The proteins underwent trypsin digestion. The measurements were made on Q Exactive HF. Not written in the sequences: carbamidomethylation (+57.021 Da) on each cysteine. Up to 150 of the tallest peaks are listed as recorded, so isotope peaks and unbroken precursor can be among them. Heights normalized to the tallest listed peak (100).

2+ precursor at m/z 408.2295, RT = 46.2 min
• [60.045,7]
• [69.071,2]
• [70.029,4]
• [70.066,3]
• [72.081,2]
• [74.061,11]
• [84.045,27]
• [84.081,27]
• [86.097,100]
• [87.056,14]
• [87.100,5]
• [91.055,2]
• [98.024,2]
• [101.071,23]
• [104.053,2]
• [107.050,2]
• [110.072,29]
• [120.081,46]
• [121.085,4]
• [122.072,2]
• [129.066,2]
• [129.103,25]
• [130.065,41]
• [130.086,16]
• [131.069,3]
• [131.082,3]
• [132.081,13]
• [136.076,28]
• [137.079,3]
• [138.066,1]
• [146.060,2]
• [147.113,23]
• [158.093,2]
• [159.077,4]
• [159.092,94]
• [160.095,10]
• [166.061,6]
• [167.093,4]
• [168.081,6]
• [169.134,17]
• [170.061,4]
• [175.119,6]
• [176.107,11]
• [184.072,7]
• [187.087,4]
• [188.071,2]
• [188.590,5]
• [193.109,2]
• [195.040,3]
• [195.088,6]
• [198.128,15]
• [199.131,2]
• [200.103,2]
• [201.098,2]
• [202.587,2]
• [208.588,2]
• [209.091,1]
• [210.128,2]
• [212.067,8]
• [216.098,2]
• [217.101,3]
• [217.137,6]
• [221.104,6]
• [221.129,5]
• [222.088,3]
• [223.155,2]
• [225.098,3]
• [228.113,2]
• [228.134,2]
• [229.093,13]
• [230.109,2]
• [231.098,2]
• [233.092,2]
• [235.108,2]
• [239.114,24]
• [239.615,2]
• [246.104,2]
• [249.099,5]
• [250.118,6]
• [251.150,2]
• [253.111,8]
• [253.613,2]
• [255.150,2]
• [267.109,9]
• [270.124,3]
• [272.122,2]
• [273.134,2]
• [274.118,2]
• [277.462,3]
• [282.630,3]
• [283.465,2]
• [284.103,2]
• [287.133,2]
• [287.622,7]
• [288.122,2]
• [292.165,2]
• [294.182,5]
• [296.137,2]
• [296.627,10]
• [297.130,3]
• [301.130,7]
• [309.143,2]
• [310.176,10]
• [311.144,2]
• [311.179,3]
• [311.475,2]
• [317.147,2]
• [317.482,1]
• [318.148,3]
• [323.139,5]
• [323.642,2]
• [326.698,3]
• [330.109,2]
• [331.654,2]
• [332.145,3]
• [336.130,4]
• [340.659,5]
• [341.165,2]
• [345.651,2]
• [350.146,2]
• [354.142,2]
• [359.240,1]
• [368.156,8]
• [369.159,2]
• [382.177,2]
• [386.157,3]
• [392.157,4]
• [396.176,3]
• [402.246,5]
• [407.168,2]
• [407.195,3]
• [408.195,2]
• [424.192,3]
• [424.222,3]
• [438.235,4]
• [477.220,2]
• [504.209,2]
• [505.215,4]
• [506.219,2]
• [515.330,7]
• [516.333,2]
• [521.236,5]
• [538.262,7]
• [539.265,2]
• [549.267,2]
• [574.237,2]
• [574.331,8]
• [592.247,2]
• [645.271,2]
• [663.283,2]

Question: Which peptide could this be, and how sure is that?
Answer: YHLLGGR [90%]

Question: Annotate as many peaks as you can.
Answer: 86.097 Imm-L/I, 110.072 Imm-H, 136.076 Imm-Y, 301.130 b(2), 515.330 y(5), 175.119 y(1), 87.100 Imm-L/I iso1, 402.246 y(4), 326.698 y(6)(2+), 137.079 Imm-Y iso1, 273.134 a(2), 255.150 b(4)-H2O(2+), 158.093 y(1)-NH3, 228.134 internal LGG, 516.333 y(5) iso1

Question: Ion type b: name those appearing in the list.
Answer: b2.

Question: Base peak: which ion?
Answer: Peak at m/z 86.097, assigned Imm-L/I: the immonium ion of leucine or isoleucine.

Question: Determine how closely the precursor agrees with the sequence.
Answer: Theory gives m/z 408.2298; the error is then -0.6 ppm.

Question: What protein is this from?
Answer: Glycerophosphoryl diester phosphodiesterase (TMSFP482_10060, A0A5S9ETQ2), residues 226 to 232 (not unique: other genes encoding it, 14).